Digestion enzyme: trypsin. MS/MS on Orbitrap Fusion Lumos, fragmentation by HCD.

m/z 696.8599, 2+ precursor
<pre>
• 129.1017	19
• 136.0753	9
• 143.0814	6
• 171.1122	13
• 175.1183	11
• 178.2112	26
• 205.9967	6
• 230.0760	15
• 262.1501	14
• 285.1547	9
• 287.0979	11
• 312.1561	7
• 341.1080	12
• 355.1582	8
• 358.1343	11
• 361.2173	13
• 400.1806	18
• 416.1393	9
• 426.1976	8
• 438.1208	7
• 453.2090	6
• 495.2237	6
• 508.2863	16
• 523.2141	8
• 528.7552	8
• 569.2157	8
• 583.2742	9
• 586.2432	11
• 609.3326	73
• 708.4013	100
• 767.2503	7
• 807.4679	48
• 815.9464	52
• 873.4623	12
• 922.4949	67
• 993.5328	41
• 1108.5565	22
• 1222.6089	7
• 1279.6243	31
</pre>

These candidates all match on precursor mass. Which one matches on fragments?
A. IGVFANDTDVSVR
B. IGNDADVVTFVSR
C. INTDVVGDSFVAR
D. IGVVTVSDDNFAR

Pick B, IGNDADVVTFVSR. Matched fragment ions of the b and y series: 5 for A, 16 for B, 2 for C and 4 for D.

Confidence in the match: 0.99
Interpreted peaks: 171.1122 is b2+ | 175.1183 is y1+ | 230.0760 is internal ND | 262.1501 is y2+ | 285.1547 is b3+ | 287.0979 is internal GND | 358.1343 is internal GNDA | 361.2173 is y3+ | 400.1806 is b4+ | 416.1393 is internal NDAD | 453.2090 is b5-H2O+ | 508.2863 is y4+ | 569.2157 is b6-NH3+ | 586.2432 is b6+ | 609.3326 is y5+ | 708.4013 is y6+ | 807.4679 is y7+ | 922.4949 is y8+ | 993.5328 is y9+ | 1108.5565 is y10+ | 1222.6089 is y11+ | 1279.6243 is y12+